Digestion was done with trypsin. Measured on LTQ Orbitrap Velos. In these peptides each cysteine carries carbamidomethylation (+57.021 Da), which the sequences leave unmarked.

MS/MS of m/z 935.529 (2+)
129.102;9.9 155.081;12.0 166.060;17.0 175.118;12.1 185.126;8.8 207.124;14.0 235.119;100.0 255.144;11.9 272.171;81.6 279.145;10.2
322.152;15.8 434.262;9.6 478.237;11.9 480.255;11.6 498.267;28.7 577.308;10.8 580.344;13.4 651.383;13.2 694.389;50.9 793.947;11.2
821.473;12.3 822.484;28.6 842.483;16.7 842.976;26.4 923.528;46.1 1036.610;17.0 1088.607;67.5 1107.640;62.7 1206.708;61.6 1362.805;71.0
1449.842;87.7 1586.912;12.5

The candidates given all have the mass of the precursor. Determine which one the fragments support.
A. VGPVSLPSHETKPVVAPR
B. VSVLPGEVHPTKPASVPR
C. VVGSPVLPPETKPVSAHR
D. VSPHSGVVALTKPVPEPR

VSPHSGVVALTKPVPEPR, candidate D.

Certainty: 0.99
Peak labels: 235.119 = internal-PH; 1449.842 = y14; 272.171 = y2; 1362.805 = y13; 1107.640 = y10; 1206.708 = y11; 694.389 = y6; 923.528 = y8; 498.267 = y4; 822.484 = y7; 1036.610 = y9; 842.483 = y16++; 322.152 = internal-SPH; 207.124 = internal-PH-CO; 1586.912 = y15; 175.118 = y1; 478.237 = internal-PHSGV; 255.144 = y2-NH3; 480.255 = y4-H2O; 793.947 = y15++; 577.308 = internal-PHSGVV; 185.126 = internal-AL